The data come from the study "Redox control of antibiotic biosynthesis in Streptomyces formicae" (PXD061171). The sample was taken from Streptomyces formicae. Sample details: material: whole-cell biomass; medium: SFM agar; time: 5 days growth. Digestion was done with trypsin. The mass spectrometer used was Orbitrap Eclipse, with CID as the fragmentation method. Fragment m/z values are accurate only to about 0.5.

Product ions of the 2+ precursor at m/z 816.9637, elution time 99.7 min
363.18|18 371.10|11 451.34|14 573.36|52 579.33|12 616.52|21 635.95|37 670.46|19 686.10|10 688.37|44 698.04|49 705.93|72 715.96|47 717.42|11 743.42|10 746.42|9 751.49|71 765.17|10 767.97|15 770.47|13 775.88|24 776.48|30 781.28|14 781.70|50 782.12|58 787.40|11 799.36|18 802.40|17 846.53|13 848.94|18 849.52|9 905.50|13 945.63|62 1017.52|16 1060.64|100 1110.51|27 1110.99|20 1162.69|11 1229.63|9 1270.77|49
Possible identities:
- (+304.21)-VIVTEVDPIC(+57.02)AL (99%)
Modified residues: a TMTpro tag on the N-terminus and carbamidomethylation on C10; Mass error: -0.0 ppm; Matched intensity: 36%; Cleavages seen: 7 of 11; Protein match: Adenosylhomocysteinase (ahcY, A0A291Q9P7); Neutral mass: 1631.913 Da; Specificity: one end was not made by the enzyme; Order not shown by the fragments: I2-V3, P8-I9, C10-L12
Matched peaks:
y3	363.18
y5	573.36
y6	688.37
y7	787.40
y9	1017.52
y11	1229.63
b3	616.52
b4	717.42
b5	846.53
b6	945.63
b7	1060.64
b9	1270.77